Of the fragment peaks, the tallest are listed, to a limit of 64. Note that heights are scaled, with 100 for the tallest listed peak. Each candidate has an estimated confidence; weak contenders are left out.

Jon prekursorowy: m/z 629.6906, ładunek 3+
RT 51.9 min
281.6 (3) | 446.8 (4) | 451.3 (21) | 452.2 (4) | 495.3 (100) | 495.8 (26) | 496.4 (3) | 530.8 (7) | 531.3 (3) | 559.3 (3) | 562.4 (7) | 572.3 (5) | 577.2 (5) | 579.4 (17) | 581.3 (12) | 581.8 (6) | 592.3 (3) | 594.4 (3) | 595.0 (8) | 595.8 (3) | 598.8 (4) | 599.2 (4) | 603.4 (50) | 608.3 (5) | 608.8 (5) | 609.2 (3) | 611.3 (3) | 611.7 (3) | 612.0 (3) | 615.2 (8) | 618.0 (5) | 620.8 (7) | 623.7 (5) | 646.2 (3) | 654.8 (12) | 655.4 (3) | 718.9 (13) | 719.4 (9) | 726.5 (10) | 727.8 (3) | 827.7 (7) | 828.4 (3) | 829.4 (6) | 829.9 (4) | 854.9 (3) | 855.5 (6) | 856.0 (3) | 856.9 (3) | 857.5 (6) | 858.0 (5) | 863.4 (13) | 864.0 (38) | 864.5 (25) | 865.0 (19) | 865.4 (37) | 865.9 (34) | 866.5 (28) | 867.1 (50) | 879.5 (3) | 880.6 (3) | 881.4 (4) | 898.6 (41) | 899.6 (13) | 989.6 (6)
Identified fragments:
m/z 451.3: y1 +K[+304.2071]
m/z 579.4: y2 +Q
m/z 726.5: y3 +F
m/z 827.7: y4 +T
m/z 898.6: y5 +A
m/z 989.6: b6
m/z 495.3: b6^2
m/z 530.8: b7^2 +A
m/z 581.3: b8^2 +T
m/z 654.8: b9^2 +F
m/z 718.9: b10^2 +Q
m/z 452.2: y1 iso1
m/z 899.6: y5 iso1
Matches: {"[+304.2071]-REQVGDATFQK[+304.2071]": "confident, 99%"}
Mods: a TMTpro tag on the N-terminus and a TMTpro tag on K11
Elemental formula: C70[13C]14H137N19[15N]4O25
Calculated mass: 1886.0507 Da
Cleavages seen: 5 of 10
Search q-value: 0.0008
Neutral mass: 1886.050 Da
Termini: one end was not made by the enzyme
Order not fixed by the main ion series: R1-D6

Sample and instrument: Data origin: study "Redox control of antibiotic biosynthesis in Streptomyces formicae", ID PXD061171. Sample: Streptomyces formicae. Recorded for this sample: material: whole-cell biomass; medium: SFM agar; time: 5 days growth. Digestion enzyme: trypsin. How were the spectra acquired? On Orbitrap Eclipse, using CID. Expect fragment mass errors of up to 0.5 m/z.